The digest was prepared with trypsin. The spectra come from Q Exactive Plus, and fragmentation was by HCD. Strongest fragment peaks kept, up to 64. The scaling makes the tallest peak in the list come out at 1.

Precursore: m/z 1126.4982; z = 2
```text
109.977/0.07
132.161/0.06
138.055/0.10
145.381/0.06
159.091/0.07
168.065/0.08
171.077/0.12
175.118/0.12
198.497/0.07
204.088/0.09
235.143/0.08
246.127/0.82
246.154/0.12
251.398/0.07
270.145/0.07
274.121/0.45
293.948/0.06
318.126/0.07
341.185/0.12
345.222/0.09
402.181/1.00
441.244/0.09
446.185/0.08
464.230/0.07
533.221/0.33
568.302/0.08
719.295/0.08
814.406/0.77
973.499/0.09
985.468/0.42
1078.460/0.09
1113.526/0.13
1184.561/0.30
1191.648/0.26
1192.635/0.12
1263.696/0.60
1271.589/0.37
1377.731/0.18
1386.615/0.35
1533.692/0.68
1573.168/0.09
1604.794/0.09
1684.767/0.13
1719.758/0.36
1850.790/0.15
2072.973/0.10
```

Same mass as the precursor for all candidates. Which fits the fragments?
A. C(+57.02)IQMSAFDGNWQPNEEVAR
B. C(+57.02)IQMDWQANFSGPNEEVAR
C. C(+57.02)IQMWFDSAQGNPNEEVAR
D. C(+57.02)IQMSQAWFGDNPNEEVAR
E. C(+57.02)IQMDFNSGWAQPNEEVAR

(C)

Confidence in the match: almost certain, 99%
Annotation:
159.091	imm W
175.118	y1
246.127	a2
246.154	y2
274.121	b2
318.126	internal-MW
345.222	y3
402.181	b3
446.185	internal-QMW
533.221	b4
719.295	b5
814.406	y7
985.468	y9
1113.526	y10
1184.561	y11
1271.589	y12
1386.615	y13
1533.692	y14
1719.758	y15
1850.790	y16